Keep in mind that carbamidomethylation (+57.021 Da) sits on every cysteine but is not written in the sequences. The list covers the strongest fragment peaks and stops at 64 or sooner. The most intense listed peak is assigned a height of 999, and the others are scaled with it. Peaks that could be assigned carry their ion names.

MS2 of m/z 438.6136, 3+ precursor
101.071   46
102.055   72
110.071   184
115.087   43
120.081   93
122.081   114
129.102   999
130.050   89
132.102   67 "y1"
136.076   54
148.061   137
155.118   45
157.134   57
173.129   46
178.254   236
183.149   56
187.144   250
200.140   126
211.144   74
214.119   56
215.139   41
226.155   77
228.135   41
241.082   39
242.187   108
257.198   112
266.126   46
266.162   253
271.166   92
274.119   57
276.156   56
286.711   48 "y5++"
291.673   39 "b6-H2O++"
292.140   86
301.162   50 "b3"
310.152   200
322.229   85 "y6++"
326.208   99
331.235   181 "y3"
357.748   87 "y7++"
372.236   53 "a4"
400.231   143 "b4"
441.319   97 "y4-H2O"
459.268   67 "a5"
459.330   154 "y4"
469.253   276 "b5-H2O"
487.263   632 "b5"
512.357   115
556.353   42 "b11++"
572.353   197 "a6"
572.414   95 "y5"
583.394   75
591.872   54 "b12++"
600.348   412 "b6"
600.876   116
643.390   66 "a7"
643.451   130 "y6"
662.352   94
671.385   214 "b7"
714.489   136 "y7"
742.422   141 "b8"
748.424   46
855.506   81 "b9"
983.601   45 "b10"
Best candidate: RSGVSLAALKKAL
Conf.: 0.99
Modifications: none; Chemical formula: C58H108N18O16; Error: -0.1 ppm; Matched intensity: 44%; Bond coverage: 10 of 12; Precursor neutral mass: 1312.819 Da; Order taken from the database: R1-G3

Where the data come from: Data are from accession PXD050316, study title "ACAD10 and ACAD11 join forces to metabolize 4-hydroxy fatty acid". organism=Homo sapiens. Sample conditions: material: cell lysate affinity pull-down; extract: anti-HA pull-down. Proteins were digested with Glu-C. Spectra from Orbitrap Fusion Lumos, fragmentation method HCD.